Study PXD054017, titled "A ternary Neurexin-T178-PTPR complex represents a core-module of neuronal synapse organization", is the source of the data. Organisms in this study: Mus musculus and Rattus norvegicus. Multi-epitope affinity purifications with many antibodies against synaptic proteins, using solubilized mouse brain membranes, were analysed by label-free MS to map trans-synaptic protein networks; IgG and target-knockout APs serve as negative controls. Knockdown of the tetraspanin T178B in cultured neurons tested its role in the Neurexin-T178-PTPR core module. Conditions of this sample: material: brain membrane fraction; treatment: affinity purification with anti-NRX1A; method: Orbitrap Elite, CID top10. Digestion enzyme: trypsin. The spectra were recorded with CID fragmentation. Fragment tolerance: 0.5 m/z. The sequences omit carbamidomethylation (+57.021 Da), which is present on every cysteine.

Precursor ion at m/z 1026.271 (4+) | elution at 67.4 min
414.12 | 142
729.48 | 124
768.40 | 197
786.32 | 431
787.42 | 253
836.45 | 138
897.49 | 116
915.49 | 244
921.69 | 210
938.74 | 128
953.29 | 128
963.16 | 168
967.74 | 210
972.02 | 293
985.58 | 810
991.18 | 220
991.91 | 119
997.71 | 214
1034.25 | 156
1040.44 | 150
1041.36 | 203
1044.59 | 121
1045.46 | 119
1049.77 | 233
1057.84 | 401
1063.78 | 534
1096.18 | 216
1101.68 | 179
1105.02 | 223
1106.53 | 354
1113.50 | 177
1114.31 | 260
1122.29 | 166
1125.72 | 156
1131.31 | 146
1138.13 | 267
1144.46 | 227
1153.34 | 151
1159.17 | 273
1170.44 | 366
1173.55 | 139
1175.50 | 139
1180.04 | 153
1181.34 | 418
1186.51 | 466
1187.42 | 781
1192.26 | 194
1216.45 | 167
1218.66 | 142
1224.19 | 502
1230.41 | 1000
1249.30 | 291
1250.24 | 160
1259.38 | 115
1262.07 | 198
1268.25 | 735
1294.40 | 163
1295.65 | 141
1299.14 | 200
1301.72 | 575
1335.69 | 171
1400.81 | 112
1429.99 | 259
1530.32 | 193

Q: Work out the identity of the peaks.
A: {"414.12": "y4+", "729.48": "y7+ +TVD", "786.32": "y8+ +G", "915.49": "y9+ +E", "1044.59": "y10+ +E", "1173.55": "y11+ +E", "1400.81": "y14+ +GVA", "836.45": "y16++ +RD", "921.69": "y18++ +GI", "1049.77": "y21++ +QGA", "1170.44": "y23++ +LQ", "1249.30": "y25++ +SA", "1299.14": "y26++ +V", "1063.78": "y32+++", "1187.42": "y35+++ +EQL", "1301.72": "y38+++ +TLE", "1131.31": "b22++", "1216.45": "b24++ +GI", "1294.40": "b25++ +R", "1429.99": "b28++ +DGV", "1106.53": "b32+++", "1192.26": "b35+++ +GTV", "1268.25": "b37+++ +DL", "768.40": "y8-H2O+", "1122.29": "b22-H2O++", "897.49": "b8-NH3+ or y9-H2O+", "985.58": "b9+ or y20++", "1113.50": "b11+ or y22++", "1230.41": "b36+++ or y36+++", "787.42": "y8+ isotope"}

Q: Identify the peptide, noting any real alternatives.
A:
* VTTLEEQLAGAHQQVSALQQGAGIRDGVAEEEGTVDLGPK - high, 99%